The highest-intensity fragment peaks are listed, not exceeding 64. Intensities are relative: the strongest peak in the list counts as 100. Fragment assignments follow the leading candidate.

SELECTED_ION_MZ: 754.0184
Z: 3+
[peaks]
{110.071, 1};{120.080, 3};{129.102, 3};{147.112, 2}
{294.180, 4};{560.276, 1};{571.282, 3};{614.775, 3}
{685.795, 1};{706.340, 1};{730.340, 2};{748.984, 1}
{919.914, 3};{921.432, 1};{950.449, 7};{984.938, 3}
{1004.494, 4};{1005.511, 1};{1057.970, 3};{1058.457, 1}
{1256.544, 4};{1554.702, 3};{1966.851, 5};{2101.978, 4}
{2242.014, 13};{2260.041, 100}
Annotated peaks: y1 +K = 147.11, y2 +F = 294.18, y6 = 706.34, y10 = 1004.49, y11 2+ +H = 571.28, y18 = 2101.98, y19 3+ +S = 730.34, b10 = 1256.54, b12 2+ +GG = 685.80, b14 +AL = 1554.70, b18 = 1966.85, y1-H2O = 129.10, prec = 2260.04, imm(H) = 110.07, imm(F) = 120.08
Proposed peptides:
#1 ASFNH[Carbamidomethyl]FDKDHGGALGPEEFK [15%]
#2 [Carbamidomethyl]-ASFNHFDKDHGGALGPEEFK [10%]
#3 ASFNHFDK[Carbamidomethyl]DHGGALGPEEFK [5%]
Neutral mass: 2259.033 Da

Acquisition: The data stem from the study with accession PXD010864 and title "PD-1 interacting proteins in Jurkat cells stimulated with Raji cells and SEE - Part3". The sample was taken from Homo sapiens. The sample: strain: Jurkat T cells with Raji B cells; material: cell lysate; extract: Strep-Tactin affinity purification of PD-1 complexes. Peptides were produced with trypsin as the protease. The peptides were measured on Orbitrap Fusion Lumos. Charge deconvolution was applied to those fragments whose charge was readable.